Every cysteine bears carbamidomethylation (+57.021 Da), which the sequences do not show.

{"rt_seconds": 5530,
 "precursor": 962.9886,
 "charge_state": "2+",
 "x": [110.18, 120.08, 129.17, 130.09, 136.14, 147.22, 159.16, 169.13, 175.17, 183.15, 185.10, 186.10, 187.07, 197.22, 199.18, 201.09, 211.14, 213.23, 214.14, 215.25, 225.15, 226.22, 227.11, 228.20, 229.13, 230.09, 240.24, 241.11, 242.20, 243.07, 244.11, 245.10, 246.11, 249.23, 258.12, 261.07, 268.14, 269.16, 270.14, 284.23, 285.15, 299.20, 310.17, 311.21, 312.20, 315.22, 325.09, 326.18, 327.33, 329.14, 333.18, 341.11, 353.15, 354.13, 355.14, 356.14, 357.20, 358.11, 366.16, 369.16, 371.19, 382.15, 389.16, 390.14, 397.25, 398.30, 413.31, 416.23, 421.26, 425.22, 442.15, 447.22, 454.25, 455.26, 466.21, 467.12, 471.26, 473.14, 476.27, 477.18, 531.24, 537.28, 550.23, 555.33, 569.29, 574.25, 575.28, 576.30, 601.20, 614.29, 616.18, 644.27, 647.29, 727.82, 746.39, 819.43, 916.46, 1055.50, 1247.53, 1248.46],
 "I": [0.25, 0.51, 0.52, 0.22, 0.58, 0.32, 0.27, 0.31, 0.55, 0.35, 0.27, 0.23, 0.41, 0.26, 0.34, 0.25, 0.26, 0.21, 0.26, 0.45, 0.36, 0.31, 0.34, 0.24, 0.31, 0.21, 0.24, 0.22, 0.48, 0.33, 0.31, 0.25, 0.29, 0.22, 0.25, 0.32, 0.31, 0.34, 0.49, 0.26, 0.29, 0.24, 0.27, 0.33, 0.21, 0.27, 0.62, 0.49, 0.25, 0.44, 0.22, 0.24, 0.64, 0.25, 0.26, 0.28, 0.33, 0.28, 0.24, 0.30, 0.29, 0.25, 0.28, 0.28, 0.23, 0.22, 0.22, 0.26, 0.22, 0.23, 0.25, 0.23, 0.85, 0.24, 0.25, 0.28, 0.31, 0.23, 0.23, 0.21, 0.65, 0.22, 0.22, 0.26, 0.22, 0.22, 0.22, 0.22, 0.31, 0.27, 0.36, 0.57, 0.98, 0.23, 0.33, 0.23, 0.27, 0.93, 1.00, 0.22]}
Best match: LQSMM(ox)APFSGLVPEVFR
Reliability: more likely than not
Other candidates: LQSM(ox)MAPFSGLVPEVFR (less likely)
Same sequence; the site is what is uncertain.
Precursor neutral mass: 1923.963 Da
Annotated peaks, assuming the first: 120.08 F immonium; 175.17 y1; 214.14 a2; 225.15 b2-NH3; 242.20 b2; 311.21 b3-H2O; 329.14 b3; 421.26 y3; 442.15 b4-H2O; 550.23 y4; 647.29 y5; 746.39 y6; 916.46 y8; 1247.53 y11; 1248.46 y11 iso1

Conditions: Species: Salmonella phage SPN3US. Experimental condition: material: cells; medium: M9CA medium with glucose. The digestion used trypsin. Instrument used: Orbitrap Fusion Lumos. Fragment tolerance: 0.5 m/z.